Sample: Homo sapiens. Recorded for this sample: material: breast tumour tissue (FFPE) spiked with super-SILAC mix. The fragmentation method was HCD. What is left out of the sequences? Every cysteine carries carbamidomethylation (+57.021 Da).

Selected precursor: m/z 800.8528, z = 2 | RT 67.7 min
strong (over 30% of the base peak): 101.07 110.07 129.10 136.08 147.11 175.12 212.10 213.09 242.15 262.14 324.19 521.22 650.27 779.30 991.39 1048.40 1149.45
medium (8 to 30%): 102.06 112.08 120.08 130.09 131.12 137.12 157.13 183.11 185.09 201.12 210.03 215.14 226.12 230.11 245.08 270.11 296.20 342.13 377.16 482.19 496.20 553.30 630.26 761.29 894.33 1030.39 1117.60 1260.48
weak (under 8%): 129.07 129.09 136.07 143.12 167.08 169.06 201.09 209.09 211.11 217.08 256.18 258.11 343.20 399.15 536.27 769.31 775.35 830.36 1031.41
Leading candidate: (-17.03)-QVIQTGPDEEGSDDK (confidence 99%)
PTMs: cyclisation to pyroglutamate on the N-terminus
Calculated mass: 1599.6900 Da
Bonds covered: 12 of 14
Protein match: Importin-7 (IPO7, O95373)
Position in protein: 590-604
Protein's organism: Homo sapiens
Observed mass: 1599.691 Da
Fragment annotation: 147.11 = y1, 262.14 = y2, 377.16 = y3, 521.22 = y5, 650.27 = y6, 779.30 = y7, 894.33 = y8, 991.39 = y9, 496.20 = y9++, 1048.40 = y10, 1149.45 = y11, 211.11 = b2, 324.19 = b3, 553.30 = b5, 129.10 = y1-H2O, 130.09 = y1-NH3, 761.29 = y7-H2O, 1030.39 = y10-H2O, 1260.48 = y12-NH3, 630.26 = y12-H2O++, 536.27 = b5-NH3, 183.11 = a2, 296.20 = a3, 185.09 = int(PD-CO), 212.10 = int(QT-H2O), 213.09 = int(PD), 217.08 = int(DE-CO), 230.11 = int(QT), 242.15 = int(IQ), 245.08 = int(DE), 270.11 = int(GPD), 342.13 = int(PDE), 343.20 = int(IQT), 399.15 = int(GPDE), 101.07 = imm. Q, 102.06 = imm. E